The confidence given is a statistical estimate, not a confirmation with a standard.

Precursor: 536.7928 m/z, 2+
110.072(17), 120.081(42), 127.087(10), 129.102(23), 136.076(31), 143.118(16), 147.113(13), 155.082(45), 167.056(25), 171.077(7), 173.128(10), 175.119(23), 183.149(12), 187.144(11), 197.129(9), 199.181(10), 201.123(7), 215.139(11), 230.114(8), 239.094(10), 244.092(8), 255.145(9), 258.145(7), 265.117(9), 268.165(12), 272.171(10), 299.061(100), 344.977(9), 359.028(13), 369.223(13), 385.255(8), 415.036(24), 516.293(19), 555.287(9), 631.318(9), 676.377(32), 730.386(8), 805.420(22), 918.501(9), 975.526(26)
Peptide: ITQVDFPPR
Chance of being right: 99%
Elemental formula: C49H77N13O14
Backbone bonds with an ion: 7 of 8
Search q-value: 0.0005
Order not fixed by the main ion series: I1-T2
Annotation: Imm-F (120.081); y1 (175.119); y4 (516.293); y3 (369.223); a2 (187.144); b2 (215.139); y2 (272.171); y5 (631.318); b2-H2O (197.129); y2-NH3 (255.145); y6 (730.386)
Probable second peptide in the scan: PGLEGYALPR [z=2] - b2 (155.082); b3 (268.165); y3 (385.255); y6 (676.377); y7 (805.420); y8 (918.501); y9 (975.526)

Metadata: Organism of origin: Homo sapiens. Affinity pull-down of Flag-tagged CaMKK2 from 293T cells under cystine starvation to identify CaMKK2-binding proteins. Flag-CaMKK2 immunoprecipitate is compared with an empty vector Flag control. Experimental condition: strain: HEK293T; material: cells; genotype: Flag empty vector; treatment: pull-down control (Flag empty vector); extract: anti-Flag immunoprecipitate. The enzyme used for digestion was trypsin. Precursors were fragmented using HCD; instrument: Q Exactive.